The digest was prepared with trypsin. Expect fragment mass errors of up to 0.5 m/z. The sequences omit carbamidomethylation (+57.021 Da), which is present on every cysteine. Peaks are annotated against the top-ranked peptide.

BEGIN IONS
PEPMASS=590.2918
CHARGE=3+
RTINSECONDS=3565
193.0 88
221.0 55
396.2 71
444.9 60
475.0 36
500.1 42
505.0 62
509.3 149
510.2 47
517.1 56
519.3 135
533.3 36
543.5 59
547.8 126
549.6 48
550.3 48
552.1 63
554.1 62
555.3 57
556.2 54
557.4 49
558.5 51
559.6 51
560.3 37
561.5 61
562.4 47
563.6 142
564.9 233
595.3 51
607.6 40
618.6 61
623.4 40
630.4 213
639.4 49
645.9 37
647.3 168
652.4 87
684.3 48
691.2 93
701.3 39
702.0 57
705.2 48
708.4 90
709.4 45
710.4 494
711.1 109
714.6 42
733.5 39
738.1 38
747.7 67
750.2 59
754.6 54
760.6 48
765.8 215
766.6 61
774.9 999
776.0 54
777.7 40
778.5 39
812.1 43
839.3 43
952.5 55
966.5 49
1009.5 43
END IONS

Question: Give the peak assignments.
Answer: y5 (519.3), y6 (647.3), y8++ (444.9), y9++ (509.3), y12++ (710.4), y13++ (774.9), b2 (221.0), b5 (623.4), b8 (1009.5), b11++ (691.2), y10-H2O++ (564.9), y13-H2O++ (765.8), a2 (193.0), y11++ or y6-NH3 (630.4)

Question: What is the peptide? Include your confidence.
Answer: GYECIEEKLQMLGAK 99%

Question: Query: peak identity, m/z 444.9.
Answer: The peak at m/z 444.9 is the ion y8++, which here means the last 8 residues (KLQMLGAK), charge 2+.

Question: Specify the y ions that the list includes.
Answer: y5, y6, y8, y9, y12 and y13.

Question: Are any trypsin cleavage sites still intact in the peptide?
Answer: 1: after K8.

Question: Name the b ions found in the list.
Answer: b2, b5, b8 and b11.